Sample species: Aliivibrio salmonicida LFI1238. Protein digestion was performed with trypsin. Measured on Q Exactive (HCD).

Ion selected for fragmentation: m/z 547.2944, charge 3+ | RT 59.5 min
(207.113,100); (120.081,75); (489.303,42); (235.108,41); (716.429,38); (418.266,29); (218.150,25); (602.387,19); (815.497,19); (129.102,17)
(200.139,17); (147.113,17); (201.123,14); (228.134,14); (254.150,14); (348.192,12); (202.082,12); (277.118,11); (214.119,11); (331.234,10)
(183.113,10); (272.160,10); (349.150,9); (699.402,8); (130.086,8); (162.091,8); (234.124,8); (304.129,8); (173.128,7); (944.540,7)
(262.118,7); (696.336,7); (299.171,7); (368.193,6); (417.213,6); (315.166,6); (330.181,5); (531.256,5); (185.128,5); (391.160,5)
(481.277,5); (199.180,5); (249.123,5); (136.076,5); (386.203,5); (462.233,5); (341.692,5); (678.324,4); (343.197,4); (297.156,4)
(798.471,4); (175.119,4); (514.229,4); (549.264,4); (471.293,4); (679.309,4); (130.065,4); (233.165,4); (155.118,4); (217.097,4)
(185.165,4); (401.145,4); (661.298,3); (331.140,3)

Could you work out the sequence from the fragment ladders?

With m/z 547.2944 and charge 3+, the precursor has a neutral mass of 1638.861 Da.

y ladder, starting at 19.018 for water plus a proton, read from the C-terminus:
y1 147.113: +128.095 = K
y2 218.150: +71.037 = A
y3 331.234: +113.084 = L/I
y4 418.266: +87.032 = S
y5 489.303: +71.037 = A
y6 602.387: +113.084 = L/I
y7 716.429: +114.042 = N
y8 815.497: +99.068 = V
y9 944.540: +129.043 = E
MH+ exceeds the last y ion by 695.33, corresponding to an unassigned stretch

b series | from N-terminus | start H+ (1.007):
b2 235.108: +234.101 = tentatively A + Y, or F + S, or H + P, order unknown
b3 348.192: +113.084 = L/I
b5 549.264: +201.072 = tentatively N + S, order unknown
b6 696.336: +147.072 = F

Partial sequence: {234.101}L{201.072}FEVNLASLAK. L is written for L/I.

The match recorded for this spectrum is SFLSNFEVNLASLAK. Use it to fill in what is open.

234.101 = SF (calculated 234.100)
201.072 = SN (calculated 201.075)
The peptide's calculated mass is 1638.862 Da.

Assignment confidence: very high
Peak identities: 207.113 is a2; 120.081 is imm. F; 489.303 is y5; 235.108 is b2; 716.429 is y7; 418.266 is y4; 218.150 is y2; 602.387 is y6; 815.497 is y8; 129.102 is y1-H2O; 200.139 is y2-H2O; 147.113 is y1; 201.123 is y2-NH3; 228.134 is internal NL; 254.150 is internal LAS-H2O; 348.192 is b3; 202.082 is internal SN; 277.118 is internal FE; 214.119 is internal VN; 331.234 is y3; 272.160 is internal LAS; 349.150 is internal SNF; 699.402 is y7-NH3; 130.086 is y1-NH3; 234.124 is internal NF-CO; 944.540 is y9; 262.118 is internal NF; 696.336 is b6; 299.171 is internal NLA; 417.213 is b4-H2O; 315.166 is internal LSN; 330.181 is b3-H2O; 531.256 is b5-H2O; 185.128 is internal LA; 391.160 is internal NFE; 249.123 is internal FE-CO; 386.203 is internal NLAS; 462.233 is internal FLSN; 678.324 is b6-H2O; 343.197 is internal ASLA; 297.156 is internal LSN-H2O; 798.471 is y8-NH3; 549.264 is b5; 471.293 is y5-H2O; 679.309 is b6-NH3; 217.097 is b2-H2O; 331.140 is internal SNF-H2O